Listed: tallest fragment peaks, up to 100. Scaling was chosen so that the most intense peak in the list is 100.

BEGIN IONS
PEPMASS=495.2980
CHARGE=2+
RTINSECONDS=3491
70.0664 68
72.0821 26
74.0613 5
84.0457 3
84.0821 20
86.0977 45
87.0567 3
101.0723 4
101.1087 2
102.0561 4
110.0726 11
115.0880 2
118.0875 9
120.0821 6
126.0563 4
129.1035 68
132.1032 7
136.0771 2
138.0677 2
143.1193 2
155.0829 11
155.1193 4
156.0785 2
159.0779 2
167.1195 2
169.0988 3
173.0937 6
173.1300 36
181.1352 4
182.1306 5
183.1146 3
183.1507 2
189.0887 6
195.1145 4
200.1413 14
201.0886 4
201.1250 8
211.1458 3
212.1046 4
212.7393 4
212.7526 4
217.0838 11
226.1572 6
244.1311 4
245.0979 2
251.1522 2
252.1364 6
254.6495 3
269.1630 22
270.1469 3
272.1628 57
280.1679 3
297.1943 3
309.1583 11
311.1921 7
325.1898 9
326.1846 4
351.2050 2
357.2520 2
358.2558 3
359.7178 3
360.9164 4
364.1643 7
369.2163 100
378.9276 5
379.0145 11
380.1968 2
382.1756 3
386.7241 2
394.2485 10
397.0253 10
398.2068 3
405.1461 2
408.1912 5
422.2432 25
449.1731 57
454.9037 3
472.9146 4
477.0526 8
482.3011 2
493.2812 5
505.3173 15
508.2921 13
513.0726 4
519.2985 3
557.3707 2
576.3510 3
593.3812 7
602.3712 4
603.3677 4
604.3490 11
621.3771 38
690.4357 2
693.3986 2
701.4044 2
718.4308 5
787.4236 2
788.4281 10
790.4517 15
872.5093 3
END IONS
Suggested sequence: KAPPNLPPGV
Posterior probability: 0.99
PTMs: none
Elemental formula: C46H76N12O12
Theoretical neutral mass: 988.5706 Da
Precursor error: +11.0 ppm
Intensity explained: 57%
Backbone bonds with an ion: 7 of 9
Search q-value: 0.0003
Precursor neutral mass: 988.581 Da
Residues whose order the peaks leave open: K1-A2, P8-G9
Marked peaks: imm(P) at 70.0664 | imm(V) at 72.0821 | imm(K-NH3) at 84.0821 | imm(L/I) at 86.0977 | imm(N) at 87.0567 | a1 at 101.1087 | y1 at 118.0875 | internal PG at 155.0829 | internal PP-CO at 167.1195 | internal AP at 169.0988 | b2-H2O at 182.1306 | b2-NH3 at 183.1146 | internal LP-CO at 183.1507 | internal PP at 195.1145 | b2 at 200.1413 | internal LP at 211.1458 | internal PN at 212.1046 | internal PPG at 252.1364 | b5 2+ at 254.6495 | y3 at 272.1628 | b3-NH3 at 280.1679 | b3 at 297.1943 | internal PPN at 309.1583 | b6 2+ at 311.1921 | internal PNL at 325.1898 | b7-NH3 2+ at 351.2050 | b7 2+ at 359.7178 | y4 at 369.2163 | internal APPN at 380.1968 | b4 at 394.2485 | internal PPNL at 422.2432 | y5 at 482.3011 | b5 at 508.2921 | internal PPNLP at 519.2985 | a6 at 593.3812 | b6-H2O at 603.3677 | b6-NH3 at 604.3490 | b6 at 621.3771 | a7 at 690.4357 | y7 at 693.3986 | b7-NH3 at 701.4044 | b7 at 718.4308 | y8 at 790.4517 | b9 at 872.5093

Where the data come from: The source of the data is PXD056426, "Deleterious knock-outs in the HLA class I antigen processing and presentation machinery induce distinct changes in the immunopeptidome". The analysed material came from Homo sapiens. Conditions of this sample: strain: HAP1; material: cultured cells; extract: HLA class I immunopeptides (W6/32 immunoprecipitation). The samples were not digested with a protease. MS instrument: Q Exactive HF | fragmentation: HCD.